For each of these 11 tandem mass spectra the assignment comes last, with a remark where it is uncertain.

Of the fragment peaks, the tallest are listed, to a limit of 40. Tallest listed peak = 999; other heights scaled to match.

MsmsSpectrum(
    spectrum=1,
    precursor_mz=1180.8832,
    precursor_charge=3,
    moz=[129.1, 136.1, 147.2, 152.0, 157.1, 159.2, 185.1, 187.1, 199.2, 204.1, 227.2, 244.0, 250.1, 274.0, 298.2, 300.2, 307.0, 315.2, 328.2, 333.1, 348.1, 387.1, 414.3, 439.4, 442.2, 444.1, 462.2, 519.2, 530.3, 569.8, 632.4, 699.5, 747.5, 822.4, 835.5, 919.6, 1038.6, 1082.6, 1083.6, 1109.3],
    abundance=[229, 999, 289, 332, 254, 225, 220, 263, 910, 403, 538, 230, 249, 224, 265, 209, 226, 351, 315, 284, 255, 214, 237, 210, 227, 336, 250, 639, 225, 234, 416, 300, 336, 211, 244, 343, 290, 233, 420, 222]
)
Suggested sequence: no reliable match

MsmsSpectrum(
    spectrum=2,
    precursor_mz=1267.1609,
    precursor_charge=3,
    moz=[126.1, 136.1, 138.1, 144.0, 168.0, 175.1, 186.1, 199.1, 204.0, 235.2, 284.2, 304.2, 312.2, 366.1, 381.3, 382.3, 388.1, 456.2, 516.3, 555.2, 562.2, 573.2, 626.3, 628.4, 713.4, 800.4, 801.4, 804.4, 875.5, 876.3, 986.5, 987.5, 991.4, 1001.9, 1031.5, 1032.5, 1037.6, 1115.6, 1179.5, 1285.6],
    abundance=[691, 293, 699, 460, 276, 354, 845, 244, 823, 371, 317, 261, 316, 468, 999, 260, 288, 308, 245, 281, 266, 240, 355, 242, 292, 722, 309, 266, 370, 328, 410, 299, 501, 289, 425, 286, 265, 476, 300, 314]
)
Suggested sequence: no confident match

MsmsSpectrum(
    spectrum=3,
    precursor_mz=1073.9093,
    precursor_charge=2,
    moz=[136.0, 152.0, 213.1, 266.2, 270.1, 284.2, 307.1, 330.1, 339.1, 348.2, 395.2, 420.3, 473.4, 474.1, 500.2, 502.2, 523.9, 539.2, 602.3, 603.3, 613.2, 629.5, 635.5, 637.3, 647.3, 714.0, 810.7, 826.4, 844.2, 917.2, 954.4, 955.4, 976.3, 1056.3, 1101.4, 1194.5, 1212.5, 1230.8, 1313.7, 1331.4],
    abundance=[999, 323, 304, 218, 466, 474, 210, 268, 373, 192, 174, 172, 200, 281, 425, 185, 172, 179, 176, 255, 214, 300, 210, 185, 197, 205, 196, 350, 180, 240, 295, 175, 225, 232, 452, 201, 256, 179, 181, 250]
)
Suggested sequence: unknown

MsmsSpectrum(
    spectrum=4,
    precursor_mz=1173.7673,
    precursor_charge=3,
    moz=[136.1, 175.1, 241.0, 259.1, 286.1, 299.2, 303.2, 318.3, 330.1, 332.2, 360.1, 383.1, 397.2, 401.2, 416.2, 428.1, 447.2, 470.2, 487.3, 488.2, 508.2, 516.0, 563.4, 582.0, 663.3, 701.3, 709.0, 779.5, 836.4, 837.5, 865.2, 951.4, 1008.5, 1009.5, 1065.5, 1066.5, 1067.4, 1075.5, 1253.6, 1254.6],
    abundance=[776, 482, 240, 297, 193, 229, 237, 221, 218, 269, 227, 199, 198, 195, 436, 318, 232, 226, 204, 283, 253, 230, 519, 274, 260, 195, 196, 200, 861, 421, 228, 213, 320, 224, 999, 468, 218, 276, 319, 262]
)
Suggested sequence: no peptide assigned

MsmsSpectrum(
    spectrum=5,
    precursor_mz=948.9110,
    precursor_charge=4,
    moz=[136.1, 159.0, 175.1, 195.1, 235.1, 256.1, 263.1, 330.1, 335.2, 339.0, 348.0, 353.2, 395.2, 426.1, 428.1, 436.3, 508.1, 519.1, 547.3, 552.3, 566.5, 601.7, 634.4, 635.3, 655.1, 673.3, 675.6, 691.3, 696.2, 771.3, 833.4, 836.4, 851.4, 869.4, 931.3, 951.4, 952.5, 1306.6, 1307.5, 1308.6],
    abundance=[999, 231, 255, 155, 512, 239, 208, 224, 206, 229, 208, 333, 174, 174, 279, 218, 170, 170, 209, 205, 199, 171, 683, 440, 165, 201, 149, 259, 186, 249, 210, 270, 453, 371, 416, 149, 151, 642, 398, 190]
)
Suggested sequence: unassigned

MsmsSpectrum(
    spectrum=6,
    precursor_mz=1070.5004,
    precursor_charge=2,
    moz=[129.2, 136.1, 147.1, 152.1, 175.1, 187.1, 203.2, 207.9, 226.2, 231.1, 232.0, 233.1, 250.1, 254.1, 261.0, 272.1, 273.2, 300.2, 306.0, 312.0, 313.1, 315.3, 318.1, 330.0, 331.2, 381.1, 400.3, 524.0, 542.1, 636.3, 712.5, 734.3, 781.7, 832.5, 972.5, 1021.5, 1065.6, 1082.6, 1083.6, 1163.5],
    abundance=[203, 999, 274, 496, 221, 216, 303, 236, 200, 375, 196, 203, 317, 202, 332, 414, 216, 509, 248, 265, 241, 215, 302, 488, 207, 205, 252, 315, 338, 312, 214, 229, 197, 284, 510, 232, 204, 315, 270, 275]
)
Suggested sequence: unassigned

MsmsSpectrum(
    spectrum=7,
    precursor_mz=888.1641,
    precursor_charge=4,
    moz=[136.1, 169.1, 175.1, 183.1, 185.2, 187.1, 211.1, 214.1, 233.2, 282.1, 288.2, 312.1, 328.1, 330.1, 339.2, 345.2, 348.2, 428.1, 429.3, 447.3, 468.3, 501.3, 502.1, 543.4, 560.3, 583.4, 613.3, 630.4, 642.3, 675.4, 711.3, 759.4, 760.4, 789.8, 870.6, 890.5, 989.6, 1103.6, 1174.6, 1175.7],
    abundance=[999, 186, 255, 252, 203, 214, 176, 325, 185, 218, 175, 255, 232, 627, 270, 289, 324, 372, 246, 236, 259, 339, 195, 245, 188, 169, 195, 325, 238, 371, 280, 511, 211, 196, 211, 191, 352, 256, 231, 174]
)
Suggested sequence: none found

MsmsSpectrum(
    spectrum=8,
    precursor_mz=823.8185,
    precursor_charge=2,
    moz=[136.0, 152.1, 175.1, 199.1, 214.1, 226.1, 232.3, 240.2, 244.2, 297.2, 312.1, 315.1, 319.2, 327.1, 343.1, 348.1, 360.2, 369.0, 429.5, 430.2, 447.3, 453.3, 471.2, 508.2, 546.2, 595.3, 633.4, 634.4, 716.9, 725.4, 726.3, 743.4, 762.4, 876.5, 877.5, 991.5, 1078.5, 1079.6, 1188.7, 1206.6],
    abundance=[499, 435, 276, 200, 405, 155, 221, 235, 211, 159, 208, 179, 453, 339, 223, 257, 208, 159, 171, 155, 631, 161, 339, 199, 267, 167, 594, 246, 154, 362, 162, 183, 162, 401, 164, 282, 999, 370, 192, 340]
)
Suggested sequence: SGS[+79.9663]EQSDNESVQSGR (0.75); or S[+79.9663]GSEQSDNESVQSGR (0.25)
Protein: RNA polymerase-associated protein CTR9 homolog (Ctr9, Q62018)
Peak annotations under the best match: 175.1 [y1], 214.1 [b3-H3PO4], 232.3 [y2], 312.1 [b3], 319.2 [y3], 343.1 [b4-H3PO4], 447.3 [y4], 471.2 [b5-H3PO4], 546.2 [y5], 633.4 [y6], 634.4 [y6 M+1], 762.4 [y7], 876.5 [y8], 877.5 [y8 M+1], 991.5 [y9], 1078.5 [y10], 1079.6 [y10 M+1], 1206.6 [y11]

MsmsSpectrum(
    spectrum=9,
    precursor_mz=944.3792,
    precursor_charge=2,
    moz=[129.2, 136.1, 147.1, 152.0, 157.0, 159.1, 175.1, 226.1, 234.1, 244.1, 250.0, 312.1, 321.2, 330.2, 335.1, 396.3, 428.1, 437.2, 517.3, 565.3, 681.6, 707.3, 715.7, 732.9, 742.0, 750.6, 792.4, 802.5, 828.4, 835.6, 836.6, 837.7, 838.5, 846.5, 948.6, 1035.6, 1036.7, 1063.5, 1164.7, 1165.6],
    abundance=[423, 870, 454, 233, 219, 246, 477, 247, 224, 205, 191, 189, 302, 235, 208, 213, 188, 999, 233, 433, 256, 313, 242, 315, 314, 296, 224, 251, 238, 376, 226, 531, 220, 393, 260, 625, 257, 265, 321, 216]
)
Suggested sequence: SSSS[+79.9663]S[+79.9663]QESLNRPFSSK (0.30); or SSS[+79.9663]SS[+79.9663]QESLNRPFSSK (0.25); or SSS[+79.9663]S[+79.9663]SQESLNRPFSSK (0.20); or SS[+79.9663]SSS[+79.9663]QESLNRPFSSK (0.10)
Protein: CLIP-associating protein 2 (Clasp2, Q8BRT1)
Peak annotations under the best match: 129.2 [y1-H2O], 147.1 [a2 or y1], 157.0 [b2-H2O], 175.1 [b2], 234.1 [y2 or a3], 244.1 [b3-H2O], 321.2 [y3], 565.3 [y5], 681.6 [y12-H3PO4++], 835.6 [y7], 836.6 [y7 M+1], 948.6 [y8], 1035.6 [y9], 1036.7 [y9 M+1], 1164.7 [y10], 1165.6 [y10 M+1]

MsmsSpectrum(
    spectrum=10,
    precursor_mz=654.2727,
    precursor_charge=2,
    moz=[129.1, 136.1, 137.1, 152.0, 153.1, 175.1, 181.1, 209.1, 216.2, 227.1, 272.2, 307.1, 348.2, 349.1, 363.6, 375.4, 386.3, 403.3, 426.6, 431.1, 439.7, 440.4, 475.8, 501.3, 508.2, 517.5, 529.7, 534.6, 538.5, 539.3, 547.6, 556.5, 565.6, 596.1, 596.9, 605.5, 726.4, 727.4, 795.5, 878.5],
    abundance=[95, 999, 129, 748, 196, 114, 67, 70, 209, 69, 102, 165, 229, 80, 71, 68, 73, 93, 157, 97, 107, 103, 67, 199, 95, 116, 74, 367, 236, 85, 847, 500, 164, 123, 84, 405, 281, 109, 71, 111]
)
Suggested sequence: SQTS[+79.9663]PKGS[+79.9663]LSR (0.65); or SQTS[+79.9663]PKGSLS[+79.9663]R (0.15); or SQT[+79.9663]SPKGS[+79.9663]LSR (0.10); or S[+79.9663]QTSPKGS[+79.9663]LSR (0.05)
Protein: Serine/arginine repetitive matrix protein 2 (Srrm2, Q8BTI8)
Peak annotations under the best match: 175.1 [y1], 216.2 [b2], 375.4 [y3], 386.3 [b4-H3PO4], 501.3 [y5-H3PO4], 605.5 [prec-H3PO4++], 726.4 [y7-H3PO4]

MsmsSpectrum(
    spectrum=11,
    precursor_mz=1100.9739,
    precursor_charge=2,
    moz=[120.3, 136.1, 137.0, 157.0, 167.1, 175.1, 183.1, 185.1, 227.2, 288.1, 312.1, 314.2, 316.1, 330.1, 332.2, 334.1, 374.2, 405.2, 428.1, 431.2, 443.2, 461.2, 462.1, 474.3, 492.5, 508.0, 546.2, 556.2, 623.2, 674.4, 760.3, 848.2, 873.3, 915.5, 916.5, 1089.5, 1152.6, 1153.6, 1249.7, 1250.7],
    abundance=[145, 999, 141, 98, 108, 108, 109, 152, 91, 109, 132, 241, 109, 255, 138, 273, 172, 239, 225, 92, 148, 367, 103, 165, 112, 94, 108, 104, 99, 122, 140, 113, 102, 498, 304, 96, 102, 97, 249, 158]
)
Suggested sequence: SPFEIIS[+79.9663]PPAS[+79.9663]PPEMTGQR (0.65); or S[+79.9663]PFEIISPPAS[+79.9663]PPEMTGQR (0.25); or SPFEIIS[+79.9663]PPASPPEMT[+79.9663]GQR (0.05)
Protein: Microtubule-associated protein 1A (Map1a, Q9QYR6)
Peak annotations under the best match: 120.3 [immonium F], 157.0 [a2], 167.1 [b2-H2O], 175.1 [y1], 185.1 [b2], 314.2 [b3-H2O], 332.2 [b3], 443.2 [b4-H2O or y4-H2O], 461.2 [b4 or y4], 546.2 [a5], 556.2 [b5-H2O], 674.4 [y12++], 915.5 [y8], 916.5 [y8 M+1], 1152.6 [y11-H3PO4], 1249.7 [y12-H3PO4]

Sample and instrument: Species sampled: Mus musculus. Spectra were acquired on Orbitrap Fusion Lumos. MS2 resolution: low (0.5 m/z tolerance).